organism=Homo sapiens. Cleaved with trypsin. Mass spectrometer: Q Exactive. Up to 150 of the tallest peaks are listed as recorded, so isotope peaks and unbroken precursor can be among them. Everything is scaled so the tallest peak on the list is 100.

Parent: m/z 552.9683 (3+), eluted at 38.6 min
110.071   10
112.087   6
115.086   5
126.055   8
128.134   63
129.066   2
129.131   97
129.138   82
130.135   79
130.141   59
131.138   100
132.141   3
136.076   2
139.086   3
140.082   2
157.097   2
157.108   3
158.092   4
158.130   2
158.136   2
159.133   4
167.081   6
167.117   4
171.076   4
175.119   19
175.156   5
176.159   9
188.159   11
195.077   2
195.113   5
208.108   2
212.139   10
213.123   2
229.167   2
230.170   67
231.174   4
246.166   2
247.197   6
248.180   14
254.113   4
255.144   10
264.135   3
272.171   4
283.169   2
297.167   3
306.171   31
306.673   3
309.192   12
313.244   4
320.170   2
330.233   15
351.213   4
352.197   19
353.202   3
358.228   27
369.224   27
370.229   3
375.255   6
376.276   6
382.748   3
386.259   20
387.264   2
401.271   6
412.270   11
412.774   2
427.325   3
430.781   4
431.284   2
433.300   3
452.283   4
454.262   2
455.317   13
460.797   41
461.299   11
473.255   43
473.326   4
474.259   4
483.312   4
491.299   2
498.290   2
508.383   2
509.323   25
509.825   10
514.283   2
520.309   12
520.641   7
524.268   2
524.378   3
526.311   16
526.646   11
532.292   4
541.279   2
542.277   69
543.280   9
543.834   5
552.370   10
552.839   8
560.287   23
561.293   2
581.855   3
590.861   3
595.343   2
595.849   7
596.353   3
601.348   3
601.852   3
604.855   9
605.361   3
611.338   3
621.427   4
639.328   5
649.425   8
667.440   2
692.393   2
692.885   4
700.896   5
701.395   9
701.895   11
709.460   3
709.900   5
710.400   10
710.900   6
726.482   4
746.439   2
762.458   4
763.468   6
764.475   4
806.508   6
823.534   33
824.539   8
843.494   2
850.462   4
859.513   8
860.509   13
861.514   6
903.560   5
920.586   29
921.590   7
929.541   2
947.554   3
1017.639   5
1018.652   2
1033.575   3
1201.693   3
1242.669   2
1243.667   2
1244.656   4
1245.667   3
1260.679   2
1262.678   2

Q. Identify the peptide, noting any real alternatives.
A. [TMT6plex]-QDS[Phospho]PPPK[TMT6plex]PPR (secure)

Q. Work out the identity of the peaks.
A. y1 +R 175.119, y2 +P 272.171, y3 +P 369.224, y4 +K[TMT6plex] 726.482, y5 +P 823.534, y5(2+) 412.270, y6 +P 920.586, y6(2+) 460.797, y7 +P 1017.639, y7(2+) 509.323, b1 +[TMT6plex]-Q 358.228, b2 +D 473.255, y1-18 157.108, y1-17 158.092, y2-17 255.144, y3-18 351.213, y3-17 352.197, y4-17 709.460, y5-17 806.508, y6-17 903.560, y6-17(2+) 452.283, y8-98(2+) 543.834, y9-98 1201.693, y9-98(2+) 601.348, b3-98 542.277, b4-98 639.328, b7-98(2+) 595.849, a1 330.233, p-98(3+) 520.309, PP-28 internal 167.117, PP internal 195.113, PK[TMT6plex]-28 internal 427.325, PK[TMT6plex] internal 455.317, PPK[TMT6plex] internal 552.370, PPPK[TMT6plex] internal 649.425, imm(R-17) 112.087, whole tag 230.170, tag reporter 128.134, tag reporter 129.131, tag reporter 129.138, tag reporter 130.135, tag reporter 130.141, tag reporter 131.138, tag reporter isotope 132.141, whole tag isotope 231.174, y3-17 isotope 353.202, y3 isotope 370.229, y5(2+) isotope 412.774, y6(2+) isotope 461.299, b2 isotope 474.259, y7(2+) isotope 509.825, p-98(3+) isotope 520.641, b3-98 isotope 543.280, b7-98(2+) isotope 596.353, y9-98(2+) isotope 601.852, y5 isotope 824.539, y6 isotope 921.590

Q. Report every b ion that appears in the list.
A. b1 and b2.

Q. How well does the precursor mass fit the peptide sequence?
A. m/z calculated: 552.9673. Resulting error: +1.7 ppm.

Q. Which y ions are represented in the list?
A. y1, y2, y3, y4, y5, y6 and y7.

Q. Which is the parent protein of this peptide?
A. Tyrosine-protein phosphatase non-receptor type 12 (PTPN12, Q05209), residues 330 to 339.